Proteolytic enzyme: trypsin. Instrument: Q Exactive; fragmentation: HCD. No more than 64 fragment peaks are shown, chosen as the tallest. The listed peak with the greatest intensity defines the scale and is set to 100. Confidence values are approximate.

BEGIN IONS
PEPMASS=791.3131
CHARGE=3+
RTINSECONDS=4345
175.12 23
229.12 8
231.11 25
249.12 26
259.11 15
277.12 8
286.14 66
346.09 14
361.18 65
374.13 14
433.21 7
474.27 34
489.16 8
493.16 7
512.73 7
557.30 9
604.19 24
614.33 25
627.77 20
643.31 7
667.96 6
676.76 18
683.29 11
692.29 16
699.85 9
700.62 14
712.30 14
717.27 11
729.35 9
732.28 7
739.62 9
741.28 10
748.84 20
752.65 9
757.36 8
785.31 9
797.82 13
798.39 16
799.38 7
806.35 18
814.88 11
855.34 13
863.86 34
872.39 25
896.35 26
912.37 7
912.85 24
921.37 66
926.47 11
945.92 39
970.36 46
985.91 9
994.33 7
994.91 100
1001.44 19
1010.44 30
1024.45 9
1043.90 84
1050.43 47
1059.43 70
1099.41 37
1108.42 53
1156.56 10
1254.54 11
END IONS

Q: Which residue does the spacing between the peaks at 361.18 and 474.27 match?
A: The residue matching the gap of 113.09 is leucine or isoleucine (L/I), residue mass 113.08.

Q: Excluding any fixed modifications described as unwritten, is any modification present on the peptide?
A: Yes. Mods: phosphorylation on S13 and phosphorylation on T16.

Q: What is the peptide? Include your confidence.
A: GVEFDDDLETEKS[+79.9663]DGT[+79.9663]IGER [high]

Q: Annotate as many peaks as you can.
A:
ion	m/z
y1	175.12
int. VE	229.12
int. EF-28	249.12
int. EF-18	259.11
int. EF	277.12
b3	286.14
int. DDD	346.09
y3	361.18
b4	433.21
y4	474.27
int. FDDD	493.16
y9-98^2	512.73
y5-98	557.30
y6-98	614.33
y11-98^2	627.77
y11^2	676.76
y12-98^2	692.29
y6	712.30
y7-98	729.35
y12-18^2	732.28
y12^2	741.28
y13-98^2	748.84
precursor-18^3	785.31
y13^2	797.82
y14-98^2	806.35
y14^2	855.34
y15-98^2	863.86
y8-98	896.35
y15^2	912.85
y16-98^2	921.37
y16^2	970.36
b18-98^2	985.91
y8	994.33
y17-98^2	994.91
y9-98	1024.45
y17^2	1043.90
b19-98^2	1050.43
y18-98^2	1059.43
b19^2	1099.41
y18^2	1108.42
y11-98	1254.54

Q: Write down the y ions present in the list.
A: y1, y3, y4, y6, y8, y11, y12, y13, y14, y15, y16, y17 and y18.

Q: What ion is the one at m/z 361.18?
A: Ion: y3. m/z: 361.18. Corresponds to the last 3 residues (GER), charge 1+.

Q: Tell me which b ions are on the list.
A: b3, b4 and b19.